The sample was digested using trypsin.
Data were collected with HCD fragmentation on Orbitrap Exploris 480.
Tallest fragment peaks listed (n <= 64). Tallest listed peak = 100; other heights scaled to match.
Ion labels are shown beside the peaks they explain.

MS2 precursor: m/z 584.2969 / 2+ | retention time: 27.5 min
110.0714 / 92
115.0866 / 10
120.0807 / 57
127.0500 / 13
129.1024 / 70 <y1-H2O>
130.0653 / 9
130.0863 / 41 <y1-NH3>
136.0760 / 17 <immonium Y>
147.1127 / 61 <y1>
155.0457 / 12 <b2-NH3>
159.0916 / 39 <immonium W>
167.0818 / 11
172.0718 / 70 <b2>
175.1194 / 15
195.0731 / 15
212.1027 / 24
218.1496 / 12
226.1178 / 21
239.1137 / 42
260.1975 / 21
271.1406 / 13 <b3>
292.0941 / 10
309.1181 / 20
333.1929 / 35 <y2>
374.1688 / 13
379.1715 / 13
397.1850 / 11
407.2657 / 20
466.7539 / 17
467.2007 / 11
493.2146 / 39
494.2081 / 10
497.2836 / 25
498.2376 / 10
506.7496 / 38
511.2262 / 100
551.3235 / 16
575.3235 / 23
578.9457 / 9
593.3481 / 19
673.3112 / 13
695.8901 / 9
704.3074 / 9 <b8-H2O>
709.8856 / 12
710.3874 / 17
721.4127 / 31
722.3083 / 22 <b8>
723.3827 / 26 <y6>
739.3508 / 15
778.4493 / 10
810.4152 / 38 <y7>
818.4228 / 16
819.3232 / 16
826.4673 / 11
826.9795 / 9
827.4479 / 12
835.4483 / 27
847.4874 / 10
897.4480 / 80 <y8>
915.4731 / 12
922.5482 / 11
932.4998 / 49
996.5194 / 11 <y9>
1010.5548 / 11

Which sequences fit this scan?
- GNVSSGYGIWK (0.99)